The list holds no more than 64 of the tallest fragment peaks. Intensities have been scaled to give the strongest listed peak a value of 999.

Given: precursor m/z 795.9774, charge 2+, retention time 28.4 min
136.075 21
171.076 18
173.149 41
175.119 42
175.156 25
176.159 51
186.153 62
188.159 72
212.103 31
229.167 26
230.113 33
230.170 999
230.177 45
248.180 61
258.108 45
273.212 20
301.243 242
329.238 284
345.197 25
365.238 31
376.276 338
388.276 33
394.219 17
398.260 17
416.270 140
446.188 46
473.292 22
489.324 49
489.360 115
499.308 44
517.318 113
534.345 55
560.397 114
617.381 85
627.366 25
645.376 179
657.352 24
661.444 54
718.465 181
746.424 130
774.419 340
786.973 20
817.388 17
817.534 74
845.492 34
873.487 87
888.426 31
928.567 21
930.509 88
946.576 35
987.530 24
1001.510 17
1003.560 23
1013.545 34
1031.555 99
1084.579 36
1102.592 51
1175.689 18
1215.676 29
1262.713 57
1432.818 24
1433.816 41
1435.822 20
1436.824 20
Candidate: (+229.16)-VSTQEVGTAIK(+229.16) - 99%
Molecular formula: C64[13C]8H125N15[15N]2O22
Order taken from the database: none
Fragment assignments: [(212.103, "internal-TQ-H2O"), (230.113, "internal-TQ"), (230.170, "intact tag"), (258.108, "internal-QE"), (301.243, "a1"), (329.238, "b1"), (376.276, "y1"), (388.276, "a2"), (398.260, "b2-H2O"), (416.270, "b2"), (446.188, "internal-STQE"), (489.324, "a3"), (489.360, "y2"), (499.308, "b3-H2O"), (517.318, "b3"), (560.397, "y3"), (617.381, "a4"), (627.366, "b4-H2O"), (645.376, "b4"), (661.444, "y4"), (718.465, "y5"), (746.424, "a5"), (774.419, "b5"), (786.973, "precursor-H2O^2"), (817.534, "y6"), (845.492, "a6"), (873.487, "b6"), (928.567, "y7-H2O"), (930.509, "b7"), (946.576, "y7"), (1003.560, "a8"), (1013.545, "b8-H2O"), (1031.555, "b8"), (1084.579, "b9-H2O"), (1102.592, "b9"), (1175.689, "y9"), (1215.676, "b10"), (1262.713, "y10")]

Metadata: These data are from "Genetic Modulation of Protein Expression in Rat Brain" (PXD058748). Source species: Rattus norvegicus. Experimental condition: material: whole brain. The enzyme used for digestion was trypsin. The instrument was Orbitrap Fusion, and the fragmentation method was HCD.